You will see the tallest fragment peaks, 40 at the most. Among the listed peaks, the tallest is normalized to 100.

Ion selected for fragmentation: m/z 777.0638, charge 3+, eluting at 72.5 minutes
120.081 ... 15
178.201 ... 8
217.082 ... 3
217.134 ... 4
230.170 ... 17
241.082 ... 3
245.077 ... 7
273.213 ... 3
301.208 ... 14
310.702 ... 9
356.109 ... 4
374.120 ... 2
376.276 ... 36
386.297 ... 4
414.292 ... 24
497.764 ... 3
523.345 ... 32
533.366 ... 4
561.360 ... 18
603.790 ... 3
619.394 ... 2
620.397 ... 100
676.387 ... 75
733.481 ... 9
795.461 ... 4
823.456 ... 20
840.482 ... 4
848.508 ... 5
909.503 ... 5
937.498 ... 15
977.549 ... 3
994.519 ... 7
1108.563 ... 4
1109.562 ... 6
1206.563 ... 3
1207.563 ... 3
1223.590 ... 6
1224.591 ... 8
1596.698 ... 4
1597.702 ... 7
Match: (tmt)-ALFDFNGNDEEDLPFK(tmt) (near certain)
Elemental formula: C101[13C]8H159N21[15N]2O33; Calculated monoisotopic mass: 2328.1680 Da; Mass error: +0.7 ppm; Bonds covered: 15 of 15; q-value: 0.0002; Protein match: Adapter molecule crk (Crk, Q64010); Position in protein: 139-154; Taxon: Mus musculus
Fragment ions: [(120.08, "F immonium"), (217.08, "int DE-CO"), (230.17, "intact tag"), (245.08, "int DE"), (273.21, "a(1)"), (301.21, "b(1)"), (310.70, "y(3)++"), (356.11, "int DEE-H2O"), (374.12, "int DEE"), (376.28, "y(1)"), (386.30, "a(2)"), (414.29, "b(2)"), (523.35, "y(2)"), (533.37, "a(3)"), (561.36, "b(3)"), (620.40, "y(3)"), (676.39, "b(4)"), (733.48, "y(4)"), (795.46, "a(5)"), (823.46, "b(5)"), (848.51, "y(5)"), (909.50, "a(6)"), (937.50, "b(6)"), (977.55, "y(6)"), (994.52, "b(7)"), (1108.56, "b(8)"), (1206.56, "b(9)-NH3"), (1207.56, "b(9)-NH3 13C"), (1223.59, "b(9)"), (1224.59, "b(9) 13C"), (1596.70, "b(12)"), (1597.70, "b(12) 13C")]

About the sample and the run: Species: Mus musculus. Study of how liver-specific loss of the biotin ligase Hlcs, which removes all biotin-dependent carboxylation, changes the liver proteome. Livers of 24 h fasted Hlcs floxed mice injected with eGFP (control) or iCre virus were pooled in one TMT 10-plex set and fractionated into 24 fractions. Conditions of this sample: run type: fraction series; material: liver; genotype: Hlcs floxed; time: 24 h fasted; tmt mix: eGFP-injected control and iCre-injected Hlcs liver knockout; fraction: 4. Proteolytic enzyme: trypsin. Precursors were fragmented using HCD; instrument: Orbitrap Fusion Lumos.